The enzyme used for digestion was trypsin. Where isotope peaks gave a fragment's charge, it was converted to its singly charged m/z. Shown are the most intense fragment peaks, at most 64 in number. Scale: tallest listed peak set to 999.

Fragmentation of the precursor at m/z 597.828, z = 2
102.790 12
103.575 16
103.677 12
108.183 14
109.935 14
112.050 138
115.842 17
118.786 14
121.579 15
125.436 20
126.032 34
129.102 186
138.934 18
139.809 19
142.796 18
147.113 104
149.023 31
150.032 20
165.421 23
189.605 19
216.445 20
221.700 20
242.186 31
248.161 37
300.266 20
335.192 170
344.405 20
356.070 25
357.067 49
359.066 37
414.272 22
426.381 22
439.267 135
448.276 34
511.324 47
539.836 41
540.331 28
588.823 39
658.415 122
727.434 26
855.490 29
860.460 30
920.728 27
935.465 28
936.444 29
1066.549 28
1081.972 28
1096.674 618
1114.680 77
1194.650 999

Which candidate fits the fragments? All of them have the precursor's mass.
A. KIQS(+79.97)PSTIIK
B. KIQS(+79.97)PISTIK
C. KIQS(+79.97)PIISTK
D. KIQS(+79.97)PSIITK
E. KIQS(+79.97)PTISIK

KIQS(+79.97)PIISTK, choice C. The matched b and y ions number 5 for A, 6 for B, 8 for C, 5 for D and 5 for E.

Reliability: 0.99
Annotation: y1 at 147.113, y2 at 248.161, y3 at 335.192, y4 at 448.276, y6 at 658.415, y9 at 1066.549, b2 at 242.186, b7 at 860.460, y1-H2O at 129.102, y7-H3PO4 at 727.434, y8-H3PO4 at 855.490, y8-H2O at 935.465, y8-NH3 at 936.444, b4-H3PO4 at 439.267, parent-H2O++ at 588.823, parent at 1194.650